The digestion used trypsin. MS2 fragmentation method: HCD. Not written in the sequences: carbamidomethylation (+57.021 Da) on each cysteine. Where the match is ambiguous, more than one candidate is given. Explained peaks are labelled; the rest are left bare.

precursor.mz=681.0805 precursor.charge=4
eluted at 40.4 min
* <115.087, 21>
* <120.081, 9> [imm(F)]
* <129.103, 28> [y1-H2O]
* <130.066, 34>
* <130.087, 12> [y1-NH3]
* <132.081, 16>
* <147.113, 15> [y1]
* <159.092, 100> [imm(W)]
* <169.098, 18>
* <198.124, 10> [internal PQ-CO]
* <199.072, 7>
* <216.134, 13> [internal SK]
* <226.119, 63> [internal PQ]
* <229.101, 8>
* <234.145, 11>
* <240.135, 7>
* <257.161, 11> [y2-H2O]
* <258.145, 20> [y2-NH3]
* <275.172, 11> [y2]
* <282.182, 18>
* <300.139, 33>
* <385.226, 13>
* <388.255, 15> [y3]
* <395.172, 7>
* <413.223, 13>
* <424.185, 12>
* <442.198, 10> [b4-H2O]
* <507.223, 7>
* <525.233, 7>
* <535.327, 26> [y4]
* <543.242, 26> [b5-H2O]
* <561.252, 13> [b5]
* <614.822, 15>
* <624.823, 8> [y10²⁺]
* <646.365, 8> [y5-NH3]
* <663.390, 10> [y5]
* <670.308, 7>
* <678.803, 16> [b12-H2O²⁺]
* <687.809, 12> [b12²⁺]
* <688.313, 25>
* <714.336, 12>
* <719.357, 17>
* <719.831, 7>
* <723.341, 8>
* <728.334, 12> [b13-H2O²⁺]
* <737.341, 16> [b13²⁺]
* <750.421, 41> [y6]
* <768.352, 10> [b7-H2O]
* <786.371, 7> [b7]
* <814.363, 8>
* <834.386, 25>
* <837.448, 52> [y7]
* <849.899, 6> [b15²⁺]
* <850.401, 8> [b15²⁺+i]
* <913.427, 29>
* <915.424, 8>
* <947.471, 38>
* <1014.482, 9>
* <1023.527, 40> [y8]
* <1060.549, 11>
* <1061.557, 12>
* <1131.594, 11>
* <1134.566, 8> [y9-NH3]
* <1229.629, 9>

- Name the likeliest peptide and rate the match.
  EDSKTPQKEESDVPQWSSQFLQK
Posterior probability: 99%
Likely interfering peptide: MPAILDGEEAVSK, 2+, precursor 680.35. Ions: b2 = 229.101, y2 = 234.145, b3 = 300.139, b4 = 413.223, y7 = 719.357, y8 = 834.386, y9 = 947.471, y10 = 1060.549, y11 = 1131.594